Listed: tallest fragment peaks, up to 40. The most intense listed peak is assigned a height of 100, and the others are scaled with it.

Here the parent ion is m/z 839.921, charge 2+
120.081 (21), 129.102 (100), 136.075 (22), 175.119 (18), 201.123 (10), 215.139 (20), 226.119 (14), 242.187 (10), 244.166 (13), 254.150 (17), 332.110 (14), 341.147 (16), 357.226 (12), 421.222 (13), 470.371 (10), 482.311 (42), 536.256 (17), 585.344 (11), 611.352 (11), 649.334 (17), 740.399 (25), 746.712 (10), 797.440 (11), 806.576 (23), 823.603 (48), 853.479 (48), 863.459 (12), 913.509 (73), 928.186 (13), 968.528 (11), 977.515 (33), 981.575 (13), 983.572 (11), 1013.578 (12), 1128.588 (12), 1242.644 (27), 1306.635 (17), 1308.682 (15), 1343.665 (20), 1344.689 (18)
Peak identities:
y1 175.12
a3 244.17
b3-18 254.15
y3-64 357.23
y3 421.22
y4 536.26
y5 649.33
y7 863.46
y8-64 913.51
y8 977.52
y11 1306.64
Putative peptide: GTITDDVNTILDVM[+15.9949]R (firm, 99%)
Elemental formula: C69H119N19O27S; Theoretical neutral mass: 1677.8244 Da; Explained intensity: 28%; Backbone bonds with an ion: 7 of 14; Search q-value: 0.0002; Source protein: Mitochondrial 54S ribosomal protein MRPL1 (CAALFM_C500030WA, A0A1D8PMT8); Residues: 187-201; Organism: Candida albicans; Neutral mass: 1677.827 Da

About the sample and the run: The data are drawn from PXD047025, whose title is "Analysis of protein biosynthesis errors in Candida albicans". Species of origin: Candida albicans. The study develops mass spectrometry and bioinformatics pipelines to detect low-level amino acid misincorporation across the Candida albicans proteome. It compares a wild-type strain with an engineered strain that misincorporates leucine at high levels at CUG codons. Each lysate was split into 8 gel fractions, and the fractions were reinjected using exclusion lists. Digestion was done with trypsin. The mass spectrometer used for acquisition was Q Exactive.